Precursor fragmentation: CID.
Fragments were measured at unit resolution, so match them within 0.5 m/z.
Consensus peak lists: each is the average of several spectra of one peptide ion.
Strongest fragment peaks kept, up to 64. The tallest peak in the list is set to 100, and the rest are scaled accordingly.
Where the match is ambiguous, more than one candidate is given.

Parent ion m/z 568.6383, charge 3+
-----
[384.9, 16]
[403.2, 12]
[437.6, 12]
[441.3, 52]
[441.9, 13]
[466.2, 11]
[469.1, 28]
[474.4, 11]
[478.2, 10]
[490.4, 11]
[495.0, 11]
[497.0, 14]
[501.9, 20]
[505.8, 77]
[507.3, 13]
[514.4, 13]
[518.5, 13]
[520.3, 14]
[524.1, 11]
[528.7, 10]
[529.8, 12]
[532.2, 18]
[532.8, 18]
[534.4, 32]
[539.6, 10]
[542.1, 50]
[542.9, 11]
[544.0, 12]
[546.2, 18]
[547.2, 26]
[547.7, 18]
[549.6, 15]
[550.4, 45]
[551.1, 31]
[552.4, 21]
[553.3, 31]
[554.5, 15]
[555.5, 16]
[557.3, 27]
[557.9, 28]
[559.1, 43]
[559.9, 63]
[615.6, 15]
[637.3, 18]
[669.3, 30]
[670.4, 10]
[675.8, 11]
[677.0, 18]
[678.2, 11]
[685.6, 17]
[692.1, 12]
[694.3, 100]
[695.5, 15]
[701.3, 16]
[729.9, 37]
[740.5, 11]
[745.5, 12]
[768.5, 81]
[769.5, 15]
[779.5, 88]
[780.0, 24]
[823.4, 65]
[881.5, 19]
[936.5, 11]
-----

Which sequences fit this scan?
HVVFGEVIEGYDIVK [0.99]

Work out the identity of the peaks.
474.4 is y4 | 637.3 is y5 | 694.3 is y6 | 823.4 is y7 | 936.5 is y8 | 518.5 is y9^2 | 669.3 is b6 | 768.5 is b7 | 384.9 is b7^2 | 881.5 is b8 | 441.3 is b8^2 | 505.8 is b9^2 | 534.4 is b10^2 | 729.9 is b13^2 | 779.5 is b14^2 | 670.4 is b6+i | 769.5 is b7+i

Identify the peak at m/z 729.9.
The annotation at m/z 729.9 is b13^2, which stands for the first 13 residues (HVVFGEVIEGYDI), charge 2+.

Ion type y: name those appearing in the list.
y4, y5, y6, y7, y8 and y9.